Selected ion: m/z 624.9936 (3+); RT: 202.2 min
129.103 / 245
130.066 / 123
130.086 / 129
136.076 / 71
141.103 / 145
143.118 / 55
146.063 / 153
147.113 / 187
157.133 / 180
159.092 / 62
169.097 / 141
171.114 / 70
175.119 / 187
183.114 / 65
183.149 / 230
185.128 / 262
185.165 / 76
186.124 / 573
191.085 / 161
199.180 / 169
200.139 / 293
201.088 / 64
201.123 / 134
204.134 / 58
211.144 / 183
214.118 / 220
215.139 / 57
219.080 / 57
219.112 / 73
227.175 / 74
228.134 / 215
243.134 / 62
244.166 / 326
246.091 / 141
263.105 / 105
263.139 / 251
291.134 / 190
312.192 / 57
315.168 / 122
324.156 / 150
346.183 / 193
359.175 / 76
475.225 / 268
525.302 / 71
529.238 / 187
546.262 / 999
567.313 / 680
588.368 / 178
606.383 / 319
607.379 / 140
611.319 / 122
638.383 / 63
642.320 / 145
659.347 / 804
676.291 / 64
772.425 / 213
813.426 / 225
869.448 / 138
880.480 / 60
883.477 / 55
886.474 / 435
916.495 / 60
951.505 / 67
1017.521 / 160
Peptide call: MSPITVNLMNLLAENGR (0.50); else MSPLTVNLMNLLAENGR (0.50)
Leucine and isoleucine cannot be told apart here.
Observed mass: 1871.959 Da
Fragment annotation (best match): 175.119 y1, 191.085 a2, 219.080 b2, 312.192 internal PIT, 315.168 internal TVN, 346.183 y3, 359.175 internal NLM, 475.225 y4, 525.302 internal PITVN, 529.238 y5-NH3, 546.262 y5, 611.319 b6-H2O, 638.383 internal PITVNL, 642.320 y6-NH3, 659.347 y6, 772.425 y7, 869.448 y8-NH3, 886.474 y8, 1017.521 y9

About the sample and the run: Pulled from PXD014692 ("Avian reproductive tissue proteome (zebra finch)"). Taxonomy: Taeniopygia guttata. Sample details: run type: fraction series; extract: RIPA buffer protein extract, SDS-PAGE in-gel tryptic digest. Digestion: trypsin. MS instrument: Q Exactive | fragmentation: HCD.